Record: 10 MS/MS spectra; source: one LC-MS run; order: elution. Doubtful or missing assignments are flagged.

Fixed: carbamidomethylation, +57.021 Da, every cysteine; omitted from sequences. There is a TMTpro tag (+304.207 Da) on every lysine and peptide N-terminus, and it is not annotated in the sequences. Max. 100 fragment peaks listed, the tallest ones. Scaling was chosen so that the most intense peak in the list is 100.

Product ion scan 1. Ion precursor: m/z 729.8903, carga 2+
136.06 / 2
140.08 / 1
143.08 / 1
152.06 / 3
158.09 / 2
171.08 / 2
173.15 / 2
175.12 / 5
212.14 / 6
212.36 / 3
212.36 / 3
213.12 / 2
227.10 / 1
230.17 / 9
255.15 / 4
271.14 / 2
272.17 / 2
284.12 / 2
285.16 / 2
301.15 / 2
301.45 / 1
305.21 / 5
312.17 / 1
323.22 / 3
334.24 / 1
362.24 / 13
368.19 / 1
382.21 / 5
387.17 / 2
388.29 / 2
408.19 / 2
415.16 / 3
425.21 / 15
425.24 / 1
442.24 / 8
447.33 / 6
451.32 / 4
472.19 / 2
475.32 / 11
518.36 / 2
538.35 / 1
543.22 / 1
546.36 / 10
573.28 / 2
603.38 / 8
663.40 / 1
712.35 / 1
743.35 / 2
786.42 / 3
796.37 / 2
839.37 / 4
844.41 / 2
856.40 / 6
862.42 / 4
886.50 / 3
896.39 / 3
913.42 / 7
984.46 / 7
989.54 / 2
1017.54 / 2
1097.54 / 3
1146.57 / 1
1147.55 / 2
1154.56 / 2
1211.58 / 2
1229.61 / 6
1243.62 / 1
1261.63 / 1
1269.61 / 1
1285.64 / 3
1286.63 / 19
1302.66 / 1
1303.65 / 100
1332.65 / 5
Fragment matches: 175.12 (y1) | 272.17 (y2) | 442.24 (y4) | 573.28 (y5) | 743.35 (y7) | 856.40 (y8) | 913.42 (y9) | 984.46 (y10) | 1097.54 (y11) | 362.24 (b1) | 475.32 (b2) | 546.36 (b3) | 603.38 (b4) | 886.50 (b7) | 1017.54 (b8) | 158.09 (y1-NH3) | 255.15 (y2-NH3) | 312.17 (y3-NH3) | 425.21 (y4-NH3) | 839.37 (y8-NH3) | 896.39 (y9-NH3) | 334.24 (a1) | 447.33 (a2) | 518.36 (a3) | 989.54 (a8) | 284.12 (internal GP(+15.99)P(+15.99)) | 415.16 (internal P(+15.99)P(+15.99)GM) | 472.19 (internal P(+15.99)GMP(+15.99)G) | 305.21 (tag ion)
First choice: GLAGP(+15.99)P(+15.99)GMP(+15.99)GPR
Match confidence: 75%
Other candidates: none in contention

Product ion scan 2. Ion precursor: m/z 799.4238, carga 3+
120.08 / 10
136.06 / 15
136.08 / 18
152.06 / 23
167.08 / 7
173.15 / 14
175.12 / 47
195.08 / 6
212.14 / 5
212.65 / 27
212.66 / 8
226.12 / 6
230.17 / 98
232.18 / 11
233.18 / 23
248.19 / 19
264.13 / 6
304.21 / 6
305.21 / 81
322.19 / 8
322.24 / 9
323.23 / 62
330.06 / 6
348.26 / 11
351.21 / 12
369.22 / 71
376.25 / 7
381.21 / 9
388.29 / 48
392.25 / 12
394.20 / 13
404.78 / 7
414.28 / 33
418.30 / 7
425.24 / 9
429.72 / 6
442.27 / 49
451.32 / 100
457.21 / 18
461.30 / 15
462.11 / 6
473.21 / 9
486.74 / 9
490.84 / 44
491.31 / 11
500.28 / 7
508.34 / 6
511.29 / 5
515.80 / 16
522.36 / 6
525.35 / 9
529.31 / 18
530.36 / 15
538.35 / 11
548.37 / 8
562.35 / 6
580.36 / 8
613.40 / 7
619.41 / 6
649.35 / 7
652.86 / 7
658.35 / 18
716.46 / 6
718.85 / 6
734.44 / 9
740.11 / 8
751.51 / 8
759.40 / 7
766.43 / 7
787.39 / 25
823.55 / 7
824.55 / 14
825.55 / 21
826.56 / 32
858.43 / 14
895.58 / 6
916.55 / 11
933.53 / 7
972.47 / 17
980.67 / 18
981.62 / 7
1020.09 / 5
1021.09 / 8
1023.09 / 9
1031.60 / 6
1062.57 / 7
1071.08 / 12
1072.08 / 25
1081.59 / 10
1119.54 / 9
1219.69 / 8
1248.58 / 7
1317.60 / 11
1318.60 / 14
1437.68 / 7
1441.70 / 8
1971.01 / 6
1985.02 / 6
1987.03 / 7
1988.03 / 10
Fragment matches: 451.32 (y1) | 980.67 (y3) | 490.84 (y3++) | 442.27 (b1) | 529.31 (b2) | 658.35 (b3) | 787.39 (b4) | 394.20 (b4++) | 858.43 (b5) | 429.72 (b5++) | 972.47 (b6) | 486.74 (b6++) | 1119.54 (b7) | 1248.58 (b8) | 525.35 (y4-H3PO4++) | 511.29 (b2-H2O) | 1317.60 (b9-H3PO4) | 414.28 (a1) | 759.40 (a4) | 766.43 (prec-H3PO4+++) | 120.08 (immonium F) | 305.21 (tag ion) | 1318.60 (b9-H3PO4 isotope)
First choice: HSEEANFES(+79.97)PKK isolated at M+1
Match confidence: 99%
Other candidates: none in contention
Calculated mass: 2394.2402 Da; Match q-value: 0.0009; Protein match: DNA-directed RNA polymerase I subunit RPA43 (Polr1f, Q78WZ7); Taxon: Mus musculus; Residues whose order the peaks leave open: P10-K11

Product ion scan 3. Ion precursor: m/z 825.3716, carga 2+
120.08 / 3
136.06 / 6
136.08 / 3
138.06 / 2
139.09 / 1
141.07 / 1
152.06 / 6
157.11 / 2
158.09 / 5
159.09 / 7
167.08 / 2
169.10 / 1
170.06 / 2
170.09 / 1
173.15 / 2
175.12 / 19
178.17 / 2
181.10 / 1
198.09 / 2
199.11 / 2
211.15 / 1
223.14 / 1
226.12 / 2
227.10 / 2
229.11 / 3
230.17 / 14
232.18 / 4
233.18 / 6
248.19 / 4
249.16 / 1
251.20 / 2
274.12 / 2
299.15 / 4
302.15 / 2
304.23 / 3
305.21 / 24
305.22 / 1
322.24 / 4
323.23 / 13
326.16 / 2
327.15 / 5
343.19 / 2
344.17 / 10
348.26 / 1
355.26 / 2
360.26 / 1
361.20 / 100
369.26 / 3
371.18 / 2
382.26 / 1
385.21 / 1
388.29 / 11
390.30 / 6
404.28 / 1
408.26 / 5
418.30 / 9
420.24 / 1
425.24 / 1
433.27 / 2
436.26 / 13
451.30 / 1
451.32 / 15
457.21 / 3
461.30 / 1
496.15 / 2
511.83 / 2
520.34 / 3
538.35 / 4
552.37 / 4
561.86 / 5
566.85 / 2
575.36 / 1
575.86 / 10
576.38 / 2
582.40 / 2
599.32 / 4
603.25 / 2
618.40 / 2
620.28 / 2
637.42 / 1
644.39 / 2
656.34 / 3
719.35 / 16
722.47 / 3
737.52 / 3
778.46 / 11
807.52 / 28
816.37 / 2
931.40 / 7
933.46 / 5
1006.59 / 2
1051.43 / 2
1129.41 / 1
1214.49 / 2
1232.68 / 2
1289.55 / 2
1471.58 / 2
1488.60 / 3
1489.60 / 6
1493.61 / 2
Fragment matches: 175.12 (y1) | 361.20 (y2) | 620.28 (y5) | 719.35 (y6) | 1051.43 (y9) | 1214.49 (y10) | 436.26 (b1) | 599.32 (b2) | 656.34 (b3) | 816.37 (b4) | 931.40 (b5) | 1289.55 (b9) | 157.11 (y1-H2O) | 158.09 (y1-NH3) | 343.19 (y2-H2O) | 344.17 (y2-NH3) | 603.25 (y5-NH3) | 408.26 (a1) | 496.15 (internal YGCD) | 136.08 (immonium Y) | 159.09 (immonium W) | 305.21 (tag ion)
First choice: MYGCDVGSDWR
Match confidence: 98%
Other candidates: none in contention
Calculated mass: 1648.7299 Da; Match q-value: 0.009; Residues whose order the peaks leave open: G7-D9

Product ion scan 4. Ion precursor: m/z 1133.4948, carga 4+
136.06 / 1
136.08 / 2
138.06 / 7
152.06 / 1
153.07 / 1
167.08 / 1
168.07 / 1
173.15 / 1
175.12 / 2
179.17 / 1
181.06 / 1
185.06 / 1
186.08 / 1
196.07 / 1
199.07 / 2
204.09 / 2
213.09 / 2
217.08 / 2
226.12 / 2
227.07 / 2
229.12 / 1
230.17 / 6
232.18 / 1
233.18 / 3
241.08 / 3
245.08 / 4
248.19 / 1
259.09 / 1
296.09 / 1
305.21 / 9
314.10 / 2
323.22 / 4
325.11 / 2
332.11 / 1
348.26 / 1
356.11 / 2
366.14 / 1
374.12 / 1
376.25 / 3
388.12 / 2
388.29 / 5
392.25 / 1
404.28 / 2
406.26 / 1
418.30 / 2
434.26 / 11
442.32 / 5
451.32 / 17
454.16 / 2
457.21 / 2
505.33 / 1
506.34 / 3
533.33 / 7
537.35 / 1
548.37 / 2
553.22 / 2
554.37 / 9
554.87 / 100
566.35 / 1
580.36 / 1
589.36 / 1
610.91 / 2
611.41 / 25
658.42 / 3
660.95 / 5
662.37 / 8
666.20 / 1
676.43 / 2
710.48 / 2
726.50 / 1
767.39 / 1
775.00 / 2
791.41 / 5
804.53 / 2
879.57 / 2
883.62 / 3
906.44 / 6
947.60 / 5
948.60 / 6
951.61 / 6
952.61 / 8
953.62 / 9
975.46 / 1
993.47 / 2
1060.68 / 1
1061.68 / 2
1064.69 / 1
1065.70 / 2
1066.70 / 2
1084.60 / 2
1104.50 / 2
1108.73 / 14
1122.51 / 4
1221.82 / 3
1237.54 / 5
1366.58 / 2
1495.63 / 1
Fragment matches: 451.32 (y1) | 883.62 (y2) | 442.32 (y2++) | 506.34 (y3++) | 1108.73 (y4) | 554.87 (y4++) | 1221.82 (y5) | 611.41 (y5++) | 660.95 (y6++) | 710.48 (y7++) | 775.00 (y8++) | 434.26 (b1) | 533.33 (b2) | 662.37 (b3) | 791.41 (b4) | 906.44 (b5) | 993.47 (b6) | 1122.51 (b7) | 1237.54 (b8) | 1366.58 (b9) | 1495.63 (b10) | 975.46 (b6-H2O) | 1104.50 (b7-H2O) | 406.26 (a1) | 505.33 (a2) | 199.07 (internal SE-H2O) | 217.08 (internal SE) | 226.12 (internal PQ) | 227.07 (internal ED-H2O) | 229.12 (internal VE) | 241.08 (internal EE-H2O) | 245.08 (internal ED) | 259.09 (internal EE) | 314.10 (internal EDS-H2O) | 332.11 (internal EDS) | 356.11 (internal EED-H2O) | 374.12 (internal EED) | 658.42 (internal PQK) | 305.21 (tag ion)
First choice: EVEEDSEDEEM(+15.99)S(+79.97)EDEDDS(+79.97)SGEEEVVIPQKK isolated at M+1
Match confidence: 40%
Other candidates: EVEEDSEDEEM(+15.99)S(+79.97)EDEDDSS(+79.97)GEEEVVIPQKK isolated at M+1 (30%); EVEEDSEDEEM(+15.99)SEDEDDS(+79.97)S(+79.97)GEEEVVIPQKK isolated at M+1 (30%)
The doubt is over which residue is modified.
Protein match: Nucleolin (Ncl, P09405); Taxon: Mus musculus

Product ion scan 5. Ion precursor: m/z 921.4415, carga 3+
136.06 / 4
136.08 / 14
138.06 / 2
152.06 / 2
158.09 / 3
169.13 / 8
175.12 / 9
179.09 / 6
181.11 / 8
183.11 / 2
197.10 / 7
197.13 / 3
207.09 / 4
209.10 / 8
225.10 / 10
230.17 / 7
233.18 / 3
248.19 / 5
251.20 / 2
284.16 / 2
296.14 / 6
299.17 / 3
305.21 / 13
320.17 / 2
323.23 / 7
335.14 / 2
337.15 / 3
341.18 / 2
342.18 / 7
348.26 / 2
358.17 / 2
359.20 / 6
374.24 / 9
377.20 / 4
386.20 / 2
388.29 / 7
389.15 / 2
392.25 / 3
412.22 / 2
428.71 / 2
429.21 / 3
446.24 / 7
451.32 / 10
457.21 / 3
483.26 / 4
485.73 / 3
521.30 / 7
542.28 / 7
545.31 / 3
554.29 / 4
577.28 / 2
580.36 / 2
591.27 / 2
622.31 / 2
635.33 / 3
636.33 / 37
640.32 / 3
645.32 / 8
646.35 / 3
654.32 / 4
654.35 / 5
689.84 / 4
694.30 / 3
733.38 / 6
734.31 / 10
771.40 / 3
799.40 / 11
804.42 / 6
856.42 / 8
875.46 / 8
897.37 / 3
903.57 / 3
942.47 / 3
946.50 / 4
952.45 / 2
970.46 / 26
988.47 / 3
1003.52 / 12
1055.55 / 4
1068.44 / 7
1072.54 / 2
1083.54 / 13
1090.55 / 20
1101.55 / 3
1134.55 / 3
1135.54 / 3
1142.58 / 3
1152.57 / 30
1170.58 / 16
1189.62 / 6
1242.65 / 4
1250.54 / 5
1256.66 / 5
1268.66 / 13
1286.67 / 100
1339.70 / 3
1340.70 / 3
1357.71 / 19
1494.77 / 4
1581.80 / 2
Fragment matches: no ion series assigned
First choice: unidentified

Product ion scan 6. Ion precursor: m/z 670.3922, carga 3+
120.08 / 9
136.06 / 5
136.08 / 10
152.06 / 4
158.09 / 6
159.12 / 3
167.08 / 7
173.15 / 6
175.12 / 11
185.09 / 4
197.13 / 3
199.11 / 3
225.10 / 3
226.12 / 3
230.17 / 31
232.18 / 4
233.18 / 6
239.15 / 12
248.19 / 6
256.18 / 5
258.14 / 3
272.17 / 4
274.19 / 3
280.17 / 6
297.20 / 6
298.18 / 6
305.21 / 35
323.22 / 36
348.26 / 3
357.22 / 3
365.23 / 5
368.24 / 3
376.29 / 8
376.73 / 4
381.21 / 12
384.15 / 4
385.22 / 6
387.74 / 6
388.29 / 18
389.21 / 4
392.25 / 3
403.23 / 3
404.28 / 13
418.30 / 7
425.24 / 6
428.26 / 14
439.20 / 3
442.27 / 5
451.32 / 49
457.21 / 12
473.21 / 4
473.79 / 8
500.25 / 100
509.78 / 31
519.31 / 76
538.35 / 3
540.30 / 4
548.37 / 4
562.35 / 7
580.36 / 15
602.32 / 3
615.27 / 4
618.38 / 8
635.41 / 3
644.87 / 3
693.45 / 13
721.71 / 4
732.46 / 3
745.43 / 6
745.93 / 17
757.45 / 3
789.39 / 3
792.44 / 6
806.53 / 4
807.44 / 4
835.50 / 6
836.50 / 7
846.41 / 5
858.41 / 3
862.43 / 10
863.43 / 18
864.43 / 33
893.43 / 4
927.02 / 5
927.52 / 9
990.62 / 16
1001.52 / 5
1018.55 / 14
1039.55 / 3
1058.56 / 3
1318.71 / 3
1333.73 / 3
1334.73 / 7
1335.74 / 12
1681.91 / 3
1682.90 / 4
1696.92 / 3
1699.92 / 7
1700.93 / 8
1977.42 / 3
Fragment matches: 451.32 (y1) | 580.36 (y2) | 693.45 (y3) | 806.53 (y4) | 990.62 (y6) | 745.43 (y10++) | 404.28 (b1) | 519.31 (b2) | 618.38 (b3) | 387.74 (b4++) | 1018.55 (b6) | 509.78 (b6++) | 562.35 (y2-H2O) | 757.45 (b4-NH3) | 1001.52 (b6-NH3) | 376.29 (a1) | 280.17 (internal PSI-H2O) | 298.18 (internal PSI) | 385.22 (internal VRE) | 500.25 (internal DVRE) | 540.30 (internal PSILE) | 305.21 (tag ion) | 745.93 (y10++ isotope)
First choice: VDVREDPSILEK isolated at M+1
Match confidence: 99%
Other candidates: none in contention
Calculated mass: 2007.1498 Da; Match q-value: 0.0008; Protein match: Proliferation marker protein Ki-67 (Mki67, E9PVX6); Taxon: Mus musculus; Residues whose order the peaks leave open: E5-D6, P7-S8

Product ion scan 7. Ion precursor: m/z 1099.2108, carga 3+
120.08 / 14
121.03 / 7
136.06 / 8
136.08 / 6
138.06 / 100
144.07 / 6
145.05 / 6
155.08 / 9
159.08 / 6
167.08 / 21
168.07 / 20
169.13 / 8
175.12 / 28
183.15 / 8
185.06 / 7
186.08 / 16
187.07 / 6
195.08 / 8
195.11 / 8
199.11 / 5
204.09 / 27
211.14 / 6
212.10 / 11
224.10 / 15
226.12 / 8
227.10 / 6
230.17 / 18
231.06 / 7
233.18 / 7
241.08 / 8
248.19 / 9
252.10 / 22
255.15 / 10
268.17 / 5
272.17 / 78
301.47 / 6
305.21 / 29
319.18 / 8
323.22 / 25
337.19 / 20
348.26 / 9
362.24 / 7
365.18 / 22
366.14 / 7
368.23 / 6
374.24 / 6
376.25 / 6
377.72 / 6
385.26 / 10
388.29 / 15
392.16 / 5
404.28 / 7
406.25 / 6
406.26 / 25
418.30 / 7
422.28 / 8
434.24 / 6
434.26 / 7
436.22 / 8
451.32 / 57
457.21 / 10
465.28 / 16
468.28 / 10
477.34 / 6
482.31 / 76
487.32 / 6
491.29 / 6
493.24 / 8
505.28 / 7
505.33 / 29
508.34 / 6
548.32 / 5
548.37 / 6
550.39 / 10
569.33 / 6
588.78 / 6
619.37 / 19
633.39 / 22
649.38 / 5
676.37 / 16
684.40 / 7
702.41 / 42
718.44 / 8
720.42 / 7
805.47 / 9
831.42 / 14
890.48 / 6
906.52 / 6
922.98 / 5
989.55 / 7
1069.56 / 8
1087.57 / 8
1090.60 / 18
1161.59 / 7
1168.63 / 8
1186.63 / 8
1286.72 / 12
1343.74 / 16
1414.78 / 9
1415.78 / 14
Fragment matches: 175.12 (y1) | 385.26 (y3) | 482.31 (y4) | 619.37 (y5) | 718.44 (y6) | 805.47 (y7) | 906.52 (y8) | 406.26 (b1) | 505.33 (b2) | 633.39 (b3) | 720.42 (b4) | 368.23 (y3-NH3) | 465.28 (y4-NH3) | 989.55 (y9-CH4SO) | 1090.60 (y10-CH4SO) | 1286.72 (y12-CH4SO) | 1343.74 (y13-CH4SO) | 1414.78 (y14-CH4SO) | 487.32 (b2-H2O) | 702.41 (b4-H2O) | 1087.57 (b8-H3PO4) | 1186.63 (b9-H3PO4) | 477.34 (a2) | 226.12 (internal AGP) | 268.17 (internal PGL) | 305.21 (tag ion) | 1415.78 (y14-CH4SO isotope)
First choice: TVQSPNS(+79.97)SVPS(+79.97)PGLAGPVTM(+15.99)TSVHPPIR isolated at M+2
Match confidence: 40%
Other candidates: TVQS(+79.97)PNSSVPS(+79.97)PGLAGPVTM(+15.99)TSVHPPIR isolated at M+2 (25%); TVQSPNSS(+79.97)VPS(+79.97)PGLAGPVTM(+15.99)TSVHPPIR isolated at M+2 (15%)
The doubt is over which residue is modified.
Protein match: Transcription intermediary factor 1-alpha (Trim24, Q64127); Taxon: Mus musculus

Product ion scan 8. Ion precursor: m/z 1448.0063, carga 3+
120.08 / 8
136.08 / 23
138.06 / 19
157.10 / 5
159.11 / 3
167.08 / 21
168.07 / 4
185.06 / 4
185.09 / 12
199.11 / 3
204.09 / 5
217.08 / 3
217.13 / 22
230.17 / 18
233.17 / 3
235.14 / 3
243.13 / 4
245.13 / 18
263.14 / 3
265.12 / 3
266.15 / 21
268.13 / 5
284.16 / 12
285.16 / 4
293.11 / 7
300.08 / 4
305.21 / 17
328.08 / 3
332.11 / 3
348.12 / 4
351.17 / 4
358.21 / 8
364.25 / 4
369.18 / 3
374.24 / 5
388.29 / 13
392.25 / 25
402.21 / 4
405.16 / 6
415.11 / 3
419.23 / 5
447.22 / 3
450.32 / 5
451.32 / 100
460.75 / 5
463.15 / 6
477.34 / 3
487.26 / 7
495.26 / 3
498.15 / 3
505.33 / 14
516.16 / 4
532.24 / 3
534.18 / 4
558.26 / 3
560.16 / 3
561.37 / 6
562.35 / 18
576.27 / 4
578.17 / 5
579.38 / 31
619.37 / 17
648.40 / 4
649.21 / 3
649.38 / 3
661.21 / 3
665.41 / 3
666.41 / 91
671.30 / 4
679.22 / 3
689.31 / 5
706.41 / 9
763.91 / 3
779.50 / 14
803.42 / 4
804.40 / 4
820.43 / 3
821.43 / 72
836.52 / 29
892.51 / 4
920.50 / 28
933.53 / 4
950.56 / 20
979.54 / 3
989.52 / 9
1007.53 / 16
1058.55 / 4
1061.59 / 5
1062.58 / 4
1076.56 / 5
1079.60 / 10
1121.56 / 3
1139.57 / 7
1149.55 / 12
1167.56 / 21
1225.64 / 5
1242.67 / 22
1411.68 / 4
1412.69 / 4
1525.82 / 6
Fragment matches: 451.32 (y1) | 579.38 (y2) | 666.41 (y3) | 779.50 (y4) | 836.52 (y5) | 950.56 (y6) | 1079.60 (y7) | 1242.67 (y8) | 1525.82 (y11) | 392.25 (b1) | 505.33 (b2) | 619.37 (b3) | 706.41 (b4) | 821.43 (b5) | 920.50 (b6) | 1007.53 (b7) | 1167.56 (b8) | 1411.68 (b10) | 561.37 (y2-H2O) | 562.35 (y2-NH3) | 648.40 (y3-H2O) | 649.38 (y3-NH3) | 933.53 (y6-NH3) | 1061.59 (y7-H2O) | 1062.58 (y7-NH3) | 1225.64 (y8-NH3) | 803.42 (b5-H2O) | 804.40 (b5-NH3) | 989.52 (b7-H2O) | 1149.55 (b8-H2O) | 364.25 (a1) | 477.34 (a2) | 892.51 (a6) | 979.54 (a7) | 1139.57 (a8) | 157.10 (internal PS-CO) | 167.08 (internal PS-H2O) | 185.09 (internal PS) | 217.08 (internal ES) | 217.13 (internal PF-CO) | 235.14 (internal VY-CO) | 243.13 (internal LE) | 245.13 (internal PF) | 263.14 (internal VY) | 265.12 (internal YE-CO) | 266.15 (internal PSV-H2O) | 284.16 (internal PSV) | 285.16 (internal NGL) | 293.11 (internal YE) | 332.11 (internal ESD) | 358.21 (internal PFL) | 405.16 (internal CPF) | 447.22 (internal PSVY) | 487.26 (internal PFLE) | 576.27 (internal PSVYE) | 689.31 (internal PFLESD) | 120.08 (immonium F) | 136.08 (immonium Y) | 305.21 (tag ion) | 1412.69 (b10 isotope)
First choice: SLNSDVSCPFLESDLAYSDDDT(+79.97)PSVYENGLSQK isolated at M+1
Match confidence: 55%
Other candidates: SLNSDVSCPFLESDLAYS(+79.97)DDDTPSVYENGLSQK isolated at M+1 (20%); SLNSDVSCPFLES(+79.97)DLAYSDDDTPSVYENGLSQK isolated at M+1 (20%)
The doubt is over which residue is modified.
Protein match: ATPase family AAA domain-containing protein 2 (Atad2, Q8CDM1); Taxon: Mus musculus

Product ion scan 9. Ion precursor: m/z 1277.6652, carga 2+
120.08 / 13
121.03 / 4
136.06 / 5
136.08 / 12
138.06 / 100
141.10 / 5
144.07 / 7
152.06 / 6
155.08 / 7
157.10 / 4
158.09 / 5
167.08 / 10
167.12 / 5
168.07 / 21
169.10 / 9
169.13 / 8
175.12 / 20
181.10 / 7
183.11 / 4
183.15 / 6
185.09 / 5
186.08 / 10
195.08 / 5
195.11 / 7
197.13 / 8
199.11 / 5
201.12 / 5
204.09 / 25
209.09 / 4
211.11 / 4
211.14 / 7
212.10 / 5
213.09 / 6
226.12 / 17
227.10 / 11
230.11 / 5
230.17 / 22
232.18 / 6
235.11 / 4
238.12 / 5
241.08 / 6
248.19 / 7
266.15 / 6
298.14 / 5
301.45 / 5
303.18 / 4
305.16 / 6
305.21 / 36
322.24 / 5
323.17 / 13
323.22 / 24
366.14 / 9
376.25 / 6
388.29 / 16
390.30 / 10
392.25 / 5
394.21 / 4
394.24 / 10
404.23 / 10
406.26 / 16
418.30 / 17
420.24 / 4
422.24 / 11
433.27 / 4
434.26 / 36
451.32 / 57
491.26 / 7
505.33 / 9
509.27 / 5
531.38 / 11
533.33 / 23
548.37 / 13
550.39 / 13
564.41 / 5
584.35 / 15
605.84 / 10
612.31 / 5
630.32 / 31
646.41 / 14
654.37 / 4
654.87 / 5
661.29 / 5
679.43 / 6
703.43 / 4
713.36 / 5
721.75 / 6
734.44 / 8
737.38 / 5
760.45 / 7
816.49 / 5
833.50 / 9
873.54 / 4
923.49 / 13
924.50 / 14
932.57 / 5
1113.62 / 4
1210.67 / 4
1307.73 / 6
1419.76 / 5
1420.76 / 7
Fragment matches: 175.12 (y1) | 303.18 (y2) | 404.23 (y3) | 630.32 (y5) | 434.26 (b1) | 533.33 (b2) | 646.41 (b3) | 703.43 (b4) | 760.45 (b5) | 873.54 (b6) | 158.09 (y1-NH3) | 612.31 (y5-H2O) | 713.36 (y6-H3PO4) | 923.49 (y8-H3PO4) | 406.26 (a1) | 505.33 (a2) | 305.21 (tag ion) | 924.50 (y8-H3PO4 isotope)
First choice: EVIGGLCSLANIPLT(+79.97)PETQR isolated at M+2
Match confidence: 95%
Other candidates: none in contention
Calculated mass: 2551.3042 Da; Protein match: Activator protein 4 (Tfap4, Q9JIZ5); Taxon: Mus musculus; Residues whose order the peaks leave open: C7-T15, P16-E17

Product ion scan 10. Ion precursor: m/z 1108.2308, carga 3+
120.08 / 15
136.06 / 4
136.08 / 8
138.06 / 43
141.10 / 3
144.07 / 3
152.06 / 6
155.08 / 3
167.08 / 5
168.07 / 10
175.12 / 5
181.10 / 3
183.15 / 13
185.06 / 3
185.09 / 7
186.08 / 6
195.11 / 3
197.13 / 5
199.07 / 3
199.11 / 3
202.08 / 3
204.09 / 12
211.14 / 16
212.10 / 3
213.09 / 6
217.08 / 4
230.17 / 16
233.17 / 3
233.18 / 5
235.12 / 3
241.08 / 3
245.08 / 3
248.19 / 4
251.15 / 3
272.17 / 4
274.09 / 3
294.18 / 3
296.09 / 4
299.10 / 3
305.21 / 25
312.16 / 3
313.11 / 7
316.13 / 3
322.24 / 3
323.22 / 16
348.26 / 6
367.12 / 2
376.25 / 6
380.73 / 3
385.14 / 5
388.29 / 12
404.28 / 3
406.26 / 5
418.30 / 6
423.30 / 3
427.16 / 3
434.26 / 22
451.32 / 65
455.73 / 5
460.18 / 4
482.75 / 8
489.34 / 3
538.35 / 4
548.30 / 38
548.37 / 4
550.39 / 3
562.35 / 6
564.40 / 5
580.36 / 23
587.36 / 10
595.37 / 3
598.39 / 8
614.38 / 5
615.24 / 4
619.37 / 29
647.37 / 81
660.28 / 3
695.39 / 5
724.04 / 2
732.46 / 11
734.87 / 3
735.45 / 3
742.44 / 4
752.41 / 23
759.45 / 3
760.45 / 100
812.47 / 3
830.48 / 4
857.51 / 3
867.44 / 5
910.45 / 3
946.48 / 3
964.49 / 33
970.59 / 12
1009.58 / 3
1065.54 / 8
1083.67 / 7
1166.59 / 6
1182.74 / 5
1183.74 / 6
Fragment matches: 451.32 (y1) | 580.36 (y2) | 695.39 (y3) | 752.41 (y4) | 867.44 (y5) | 964.49 (y6) | 482.75 (y6++) | 1065.54 (y7) | 1166.59 (y8) | 434.26 (b1) | 548.30 (b2) | 647.37 (b3) | 760.45 (b4) | 857.51 (b5) | 970.59 (b6) | 1083.67 (b7) | 1182.74 (b8) | 562.35 (y2-H2O) | 946.48 (y6-H2O) | 742.44 (b4-H2O) | 406.26 (a1) | 619.37 (a3) | 732.46 (a4) | 181.10 (internal TP-H2O) | 183.15 (internal IP-CO) | 185.09 (internal PD-CO) | 199.11 (internal TP) | 202.08 (internal NS) | 211.14 (internal IP) | 213.09 (internal PD) | 217.08 (internal DE-CO) | 245.08 (internal DE) | 385.14 (internal PDGD) | 423.30 (internal VIPL) | 120.08 (immonium F) | 305.21 (tag ion) | 1183.74 (b8 isotope)
First choice: ENVIPLLVTS(+79.97)NSDQFLTTPDGDEK isolated at M+2
Match confidence: 30%
Other candidates: ENVIPLLVTSNS(+79.97)DQFLTTPDGDEK isolated at M+2 (20%); ENVIPLLVT(+79.97)SN(+0.98)SDQFLTTPDGDEK isolated at M+1 (20%); ENVIPLLVT(+79.97)SNSDQFLTTPDGDEK isolated at M+2 (20%)
Protein match: Transmembrane anterior posterior transformation protein 1 (Tapt1, Q4VBD2); Taxon: Mus musculus

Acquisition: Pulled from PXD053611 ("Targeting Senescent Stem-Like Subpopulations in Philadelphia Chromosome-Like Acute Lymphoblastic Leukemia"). The sample under study is from Mus musculus. Protein digestion was performed with trypsin. Fragmentation was carried out by HCD, with Q Exactive HF as the instrument.